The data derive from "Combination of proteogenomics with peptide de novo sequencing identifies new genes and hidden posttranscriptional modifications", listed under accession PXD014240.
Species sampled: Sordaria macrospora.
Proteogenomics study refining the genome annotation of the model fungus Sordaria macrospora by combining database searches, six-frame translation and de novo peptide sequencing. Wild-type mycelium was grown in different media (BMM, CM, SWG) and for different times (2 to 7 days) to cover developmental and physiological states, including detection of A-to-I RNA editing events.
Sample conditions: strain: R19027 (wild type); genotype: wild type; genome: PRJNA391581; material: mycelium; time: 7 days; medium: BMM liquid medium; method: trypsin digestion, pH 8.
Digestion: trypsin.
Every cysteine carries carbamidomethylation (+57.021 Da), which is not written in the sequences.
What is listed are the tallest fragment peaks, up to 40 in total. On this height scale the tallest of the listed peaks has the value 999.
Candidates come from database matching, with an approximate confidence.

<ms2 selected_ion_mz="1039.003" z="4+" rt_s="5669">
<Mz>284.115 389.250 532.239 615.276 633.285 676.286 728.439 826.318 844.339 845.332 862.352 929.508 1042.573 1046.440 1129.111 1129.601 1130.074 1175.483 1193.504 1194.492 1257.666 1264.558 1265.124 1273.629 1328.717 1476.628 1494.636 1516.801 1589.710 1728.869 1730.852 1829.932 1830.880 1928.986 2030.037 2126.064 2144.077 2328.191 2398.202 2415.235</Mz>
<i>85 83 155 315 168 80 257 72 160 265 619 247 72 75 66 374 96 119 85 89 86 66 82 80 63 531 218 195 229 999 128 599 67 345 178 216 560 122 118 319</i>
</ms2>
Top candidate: TQGSSNTGEPSFAETIMSALNTVTPDSTAQSISNPLENKK (prob. 99%)
Monoisotopic mass: 4151.9805 Da; Share of listed intensity explained: 91%; Bonds covered: 22 of 39; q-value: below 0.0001; Taxon: Sordaria macrospora; Order taken from the database: T1-T7, G8-E9, P10-S11, E14-T15, A19-L20, P25-D26, S27-T28, S33-N34, P35-E37, N38-K40
Matched peaks: 389.250 [y3]; 728.439 [y6]; 929.508 [y8]; 1042.573 [y9]; 1129.601 [y10]; 1257.666 [y11]; 1328.717 [y12]; 1516.801 [y14]; 1728.869 [y16]; 1829.932 [y17]; 1928.986 [y18]; 2030.037 [y19]; 2144.077 [y20]; 2328.191 [y22]; 2415.235 [y23]; 1273.629 [y24++]; 676.286 [b7]; 862.352 [b9]; 1046.440 [b11]; 1193.504 [b12]; 1264.558 [b13]; 1494.636 [b15]; 2126.064 [y20-H2O]; 2398.202 [y23-NH3]; 1265.124 [y24-NH3++]; 1730.852 [y33-NH3++]; 844.339 [b9-H2O]; 845.332 [b9-NH3]; 1175.483 [b12-H2O]; 1476.628 [b15-H2O]; 1589.710 [b16-H2O]; 532.239 [int PSFAE]; 633.285 [int PSFAET]